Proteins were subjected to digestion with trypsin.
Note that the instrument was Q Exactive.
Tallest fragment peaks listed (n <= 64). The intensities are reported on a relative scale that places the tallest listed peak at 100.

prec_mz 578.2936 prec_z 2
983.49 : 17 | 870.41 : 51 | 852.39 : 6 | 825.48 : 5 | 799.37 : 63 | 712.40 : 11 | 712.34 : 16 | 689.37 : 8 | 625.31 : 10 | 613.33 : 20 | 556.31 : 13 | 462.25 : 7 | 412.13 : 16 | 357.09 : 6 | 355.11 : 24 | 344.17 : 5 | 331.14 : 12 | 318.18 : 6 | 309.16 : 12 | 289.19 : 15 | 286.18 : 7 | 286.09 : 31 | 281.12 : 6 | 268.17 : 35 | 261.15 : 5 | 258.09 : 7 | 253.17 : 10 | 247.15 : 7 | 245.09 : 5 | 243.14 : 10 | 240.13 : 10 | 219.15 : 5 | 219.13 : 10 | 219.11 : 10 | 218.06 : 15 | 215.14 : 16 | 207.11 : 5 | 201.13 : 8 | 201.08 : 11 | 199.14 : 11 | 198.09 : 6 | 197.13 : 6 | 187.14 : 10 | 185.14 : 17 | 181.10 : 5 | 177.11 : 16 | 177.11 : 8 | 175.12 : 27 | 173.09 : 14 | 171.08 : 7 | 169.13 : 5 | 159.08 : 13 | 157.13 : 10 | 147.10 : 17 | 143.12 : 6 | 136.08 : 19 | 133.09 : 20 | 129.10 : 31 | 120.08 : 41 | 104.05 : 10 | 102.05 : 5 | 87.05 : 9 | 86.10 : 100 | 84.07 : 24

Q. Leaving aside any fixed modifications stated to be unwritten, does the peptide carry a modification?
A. Negative.

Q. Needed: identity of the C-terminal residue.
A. R, arginine.

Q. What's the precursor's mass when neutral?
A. 1154.573 Da [(m/z − 1.00728) × 2].

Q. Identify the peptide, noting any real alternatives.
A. ATLASSYTWR [0.99]

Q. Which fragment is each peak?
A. 86.10 imm L/I | 136.08 imm Y | 173.09 b2 | 175.12 y1 | 268.17 b3-H2O | 286.18 b3 | 344.17 y2-NH3 | 462.25 y3 | 625.31 y4 | 712.34 y5 | 799.37 y6 | 852.39 y7-H2O | 870.41 y7 | 983.49 y8
Likely also present: GC(cam)LLVGPPGTGK, 2+, precursor 578.32. Ions: 218.06 b2 | 331.14 b3 | 556.31 y6 | 613.33 y7 | 712.40 y8 | 825.48 y9